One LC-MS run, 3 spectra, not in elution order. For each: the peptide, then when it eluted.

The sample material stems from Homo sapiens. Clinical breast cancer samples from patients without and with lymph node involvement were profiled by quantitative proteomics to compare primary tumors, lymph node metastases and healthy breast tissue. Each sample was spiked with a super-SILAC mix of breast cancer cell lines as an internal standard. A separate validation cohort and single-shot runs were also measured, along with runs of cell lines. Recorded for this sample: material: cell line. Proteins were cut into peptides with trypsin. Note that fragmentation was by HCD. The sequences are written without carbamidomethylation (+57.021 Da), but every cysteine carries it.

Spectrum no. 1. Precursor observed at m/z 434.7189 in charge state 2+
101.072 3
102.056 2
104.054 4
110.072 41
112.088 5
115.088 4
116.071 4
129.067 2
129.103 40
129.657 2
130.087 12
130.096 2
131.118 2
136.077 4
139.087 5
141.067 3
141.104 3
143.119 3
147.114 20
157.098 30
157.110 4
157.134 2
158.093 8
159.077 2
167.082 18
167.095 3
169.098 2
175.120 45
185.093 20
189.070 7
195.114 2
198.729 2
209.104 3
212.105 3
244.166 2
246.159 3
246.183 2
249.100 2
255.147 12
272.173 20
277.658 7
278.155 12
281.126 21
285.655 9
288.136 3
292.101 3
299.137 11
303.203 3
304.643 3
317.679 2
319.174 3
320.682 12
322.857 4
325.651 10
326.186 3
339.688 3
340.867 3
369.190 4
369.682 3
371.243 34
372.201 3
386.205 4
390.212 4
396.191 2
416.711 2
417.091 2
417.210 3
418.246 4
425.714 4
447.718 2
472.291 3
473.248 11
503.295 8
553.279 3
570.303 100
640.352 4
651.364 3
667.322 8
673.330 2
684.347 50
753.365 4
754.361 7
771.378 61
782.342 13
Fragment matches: 175.120 = y1, 272.173 = y2, 473.248 = y4, 570.303 = y5, 285.655 = y5++, 684.347 = y6, 771.378 = y7, 185.093 = b2, 299.137 = b3, 396.191 = b4, 157.110 = y1-H2O, 158.093 = y1-NH3, 255.147 = y2-NH3, 369.190 = y3-NH3, 553.279 = y5-NH3, 667.322 = y6-NH3, 753.365 = y7-H2O, 167.082 = b2-H2O, 281.126 = b3-H2O, 157.098 = a2, 425.714 = precursor-H2O++, 212.105 = int(NP), 112.088 = imm R-NH3
Match: PSNPSNPR (99%)
RT: 9.6 min

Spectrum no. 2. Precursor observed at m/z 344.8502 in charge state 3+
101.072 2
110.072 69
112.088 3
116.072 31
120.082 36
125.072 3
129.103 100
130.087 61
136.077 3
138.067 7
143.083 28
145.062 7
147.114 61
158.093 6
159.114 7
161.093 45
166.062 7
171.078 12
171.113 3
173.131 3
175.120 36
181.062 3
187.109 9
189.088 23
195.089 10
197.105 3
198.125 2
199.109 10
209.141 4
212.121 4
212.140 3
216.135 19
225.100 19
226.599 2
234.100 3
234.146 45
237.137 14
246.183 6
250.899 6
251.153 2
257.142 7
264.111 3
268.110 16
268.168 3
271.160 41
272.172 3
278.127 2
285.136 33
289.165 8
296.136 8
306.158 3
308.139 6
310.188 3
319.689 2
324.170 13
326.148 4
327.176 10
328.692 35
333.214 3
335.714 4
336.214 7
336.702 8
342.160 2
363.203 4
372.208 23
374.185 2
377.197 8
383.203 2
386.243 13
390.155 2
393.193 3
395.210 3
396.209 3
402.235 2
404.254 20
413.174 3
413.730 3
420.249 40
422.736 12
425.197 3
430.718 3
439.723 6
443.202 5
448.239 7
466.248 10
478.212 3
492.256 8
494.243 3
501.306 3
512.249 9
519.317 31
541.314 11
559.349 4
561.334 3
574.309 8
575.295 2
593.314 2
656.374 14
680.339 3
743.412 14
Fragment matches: 147.114 = y1, 234.146 = y2, 333.214 = y3, 420.249 = y4, 519.317 = y5, 656.374 = y6, 328.692 = y6++, 743.412 = y7, 372.208 = y7++, 422.736 = y8++, 466.248 = y9++, 189.088 = b2, 129.103 = y1-H2O, 130.087 = y1-NH3, 216.135 = y2-H2O, 402.235 = y4-H2O, 501.306 = y5-H2O, 251.153 = y5-H2O++, 319.689 = y6-H2O++, 363.203 = y7-H2O++, 413.730 = y8-H2O++, 171.078 = b2-H2O, 161.093 = a2, 159.114 = int(VS-CO), 187.109 = int(VS), 197.105 = int(SH-CO), 209.141 = int(HV-CO), 225.100 = int(SH), 237.137 = int(HV), 306.158 = int(SHV-H2O), 308.139 = int(TSH-H2O), 324.170 = int(SHV), 326.148 = int(TSH), 110.072 = imm H
Match: TSTSHVSVSK (99%)
RT: 10.0 min

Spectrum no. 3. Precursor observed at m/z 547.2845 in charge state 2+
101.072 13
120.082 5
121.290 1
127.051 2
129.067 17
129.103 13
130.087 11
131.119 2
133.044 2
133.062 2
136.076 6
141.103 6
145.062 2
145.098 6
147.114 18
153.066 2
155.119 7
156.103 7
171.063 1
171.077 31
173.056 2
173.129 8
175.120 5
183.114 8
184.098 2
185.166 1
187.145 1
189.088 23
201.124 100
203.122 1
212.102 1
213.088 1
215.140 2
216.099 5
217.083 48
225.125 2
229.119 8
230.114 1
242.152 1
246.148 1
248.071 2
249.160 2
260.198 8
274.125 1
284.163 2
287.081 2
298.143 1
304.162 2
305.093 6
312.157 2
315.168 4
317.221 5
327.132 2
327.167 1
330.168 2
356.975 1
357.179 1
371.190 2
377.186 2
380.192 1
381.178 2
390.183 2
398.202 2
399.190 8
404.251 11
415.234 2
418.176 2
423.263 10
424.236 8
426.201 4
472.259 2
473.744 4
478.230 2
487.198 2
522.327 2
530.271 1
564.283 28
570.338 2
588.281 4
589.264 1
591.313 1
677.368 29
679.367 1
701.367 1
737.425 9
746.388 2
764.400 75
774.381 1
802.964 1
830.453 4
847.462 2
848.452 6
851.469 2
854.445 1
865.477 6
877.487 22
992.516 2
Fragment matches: 147.114 = y1, 260.198 = y2, 317.221 = y3, 404.251 = y4, 564.283 = y5, 677.368 = y6, 764.400 = y7, 877.487 = y8, 992.516 = y9, 217.083 = b2, 330.168 = b3, 129.103 = y1-H2O, 130.087 = y1-NH3, 746.388 = y7-H2O, 312.157 = b3-H2O, 399.190 = b4-H2O, 189.088 = a2, 127.051 = int(SG-H2O), 145.062 = int(SG), 173.129 = int(IS-CO), 183.114 = int(IS-H2O), 201.124 = int(IS), 229.119 = int(DI), 248.071 = int(CS), 274.125 = int(IC), 287.081 = int(CSG-H2O), 305.093 = int(CSG), 418.176 = int(ICSG), 133.044 = imm C(cam)
Match: TDISICSGLK (99%)
RT: 115.7 min